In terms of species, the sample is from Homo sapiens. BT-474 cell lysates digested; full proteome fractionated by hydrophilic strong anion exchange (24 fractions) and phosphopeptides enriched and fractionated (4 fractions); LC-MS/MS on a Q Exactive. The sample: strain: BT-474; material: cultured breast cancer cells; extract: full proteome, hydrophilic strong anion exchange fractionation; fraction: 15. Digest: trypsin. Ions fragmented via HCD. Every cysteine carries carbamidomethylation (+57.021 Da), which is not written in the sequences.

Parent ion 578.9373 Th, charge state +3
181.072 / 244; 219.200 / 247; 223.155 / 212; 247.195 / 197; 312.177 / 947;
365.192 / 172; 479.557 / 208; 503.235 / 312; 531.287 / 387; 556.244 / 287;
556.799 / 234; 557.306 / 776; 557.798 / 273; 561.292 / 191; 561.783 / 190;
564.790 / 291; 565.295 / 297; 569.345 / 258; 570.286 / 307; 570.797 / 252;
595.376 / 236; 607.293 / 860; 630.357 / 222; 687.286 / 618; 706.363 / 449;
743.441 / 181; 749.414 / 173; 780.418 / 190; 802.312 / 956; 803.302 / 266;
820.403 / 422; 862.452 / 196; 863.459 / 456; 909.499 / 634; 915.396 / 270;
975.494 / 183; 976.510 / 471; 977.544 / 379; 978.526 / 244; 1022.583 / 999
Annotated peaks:
312.177,y2 +HR
556.244,y4 +ED
687.286,y5 +M
802.312,y6 +D
915.396,y7 +L
365.192,b3 +(+43.01)-LAH
607.293,b6 +GGQ
706.363,b7 +V
820.403,b8 +N
Candidate: (+43.01)-LAHGGQVNLDMEDHR, very strong
PTMs: carbamylation on the N-terminus | Calculated mass: 1733.7904 Da | Precursor mass error: -0.2 ppm | Species: Homo sapiens | Residues whose order the peaks leave open: L1-H3, G4-Q6, E12-D13, H14-R15